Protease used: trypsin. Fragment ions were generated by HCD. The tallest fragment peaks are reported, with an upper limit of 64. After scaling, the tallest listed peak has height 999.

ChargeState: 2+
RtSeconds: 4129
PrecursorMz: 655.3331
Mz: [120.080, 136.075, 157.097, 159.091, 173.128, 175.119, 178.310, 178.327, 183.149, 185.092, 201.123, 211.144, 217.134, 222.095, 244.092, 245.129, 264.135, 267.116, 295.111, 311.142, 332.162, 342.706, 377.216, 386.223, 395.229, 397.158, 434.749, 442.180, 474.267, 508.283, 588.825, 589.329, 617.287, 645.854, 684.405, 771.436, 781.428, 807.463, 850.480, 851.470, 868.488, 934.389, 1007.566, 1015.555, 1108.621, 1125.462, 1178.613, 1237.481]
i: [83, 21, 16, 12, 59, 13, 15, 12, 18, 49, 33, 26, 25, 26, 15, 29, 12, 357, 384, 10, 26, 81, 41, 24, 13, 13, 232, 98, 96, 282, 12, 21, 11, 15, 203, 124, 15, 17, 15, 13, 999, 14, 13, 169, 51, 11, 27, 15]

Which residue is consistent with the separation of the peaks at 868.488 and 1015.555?
The spacing comes out at 147.067. That corresponds to phenylalanine (F), residue mass 147.068.

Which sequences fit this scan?
MYFPSPLPTTR [firm]

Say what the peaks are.
mz,ion
120.080,imm(F)
136.075,imm(Y)
157.097,PS-CO internal
175.119,y1
183.149,PL-CO internal
185.092,PS internal
211.144,PL internal
217.134,FP-CO internal
245.129,FP internal
267.116,a2
295.111,b2
332.162,FPS internal
342.706,y6++
377.216,y3
386.223,y7++
395.229,PSPL internal
434.749,y8++
442.180,b3
474.267,y4
508.283,y9++
684.405,y6
771.436,y7
850.480,y8-H2O
851.470,y8-NH3
868.488,y8
1015.555,y9
1178.613,y10

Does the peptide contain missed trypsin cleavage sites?
No missed cleavages.

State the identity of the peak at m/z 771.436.
m/z 771.436: y7, the last 7 residues (SPLPTTR), charge 1+.